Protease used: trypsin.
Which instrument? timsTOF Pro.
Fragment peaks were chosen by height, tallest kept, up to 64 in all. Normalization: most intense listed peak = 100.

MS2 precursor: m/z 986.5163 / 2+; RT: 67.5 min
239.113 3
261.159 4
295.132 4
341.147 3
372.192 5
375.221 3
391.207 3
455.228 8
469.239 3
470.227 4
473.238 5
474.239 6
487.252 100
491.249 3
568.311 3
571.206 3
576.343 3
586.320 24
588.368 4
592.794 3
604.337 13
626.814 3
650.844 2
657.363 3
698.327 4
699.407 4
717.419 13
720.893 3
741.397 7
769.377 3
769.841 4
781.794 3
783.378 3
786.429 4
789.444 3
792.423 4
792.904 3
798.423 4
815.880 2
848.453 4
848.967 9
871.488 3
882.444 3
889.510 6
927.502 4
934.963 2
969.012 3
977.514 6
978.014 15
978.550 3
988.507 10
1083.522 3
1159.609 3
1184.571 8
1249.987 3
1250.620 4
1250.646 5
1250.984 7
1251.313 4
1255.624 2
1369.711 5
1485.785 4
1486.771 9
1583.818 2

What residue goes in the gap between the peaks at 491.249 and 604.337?
The two peaks differ by 113.088; this matches leucine or isoleucine (L/I), residue mass 113.084.

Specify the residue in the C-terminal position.
Lysine, K.

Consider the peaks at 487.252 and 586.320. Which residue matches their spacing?
The residue mass of valine (V) is 99.068, which matches the gap of 99.068.

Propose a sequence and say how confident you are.
* EFLTLLATC(cam)HTVVPENK | very strong, 99%

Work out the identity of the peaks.
y2: 261.16
y4: 487.25
y5: 586.32
y7: 786.43
y9: 1083.52
y10: 1184.57
y10++: 592.79
y11: 1255.62
y13++: 741.40
y15++: 848.45
b4: 491.25
b5: 604.34
b6: 717.42
b8: 889.51
b13: 1485.79
y4-H2O: 469.24
y4-NH3: 470.23
y5-H2O: 568.31
b3-H2O: 372.19
b4-H2O: 473.24
b6-H2O: 699.41
b8-H2O: 871.49
a5: 576.34
prec-H2O++: 977.51
prec-NH3++: 978.01
int(HT): 239.11
int(PEN): 341.15

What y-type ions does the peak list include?
y2, y4, y5, y7, y9, y10, y11, y13 and y15.

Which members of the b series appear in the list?
b4, b5, b6, b8 and b13.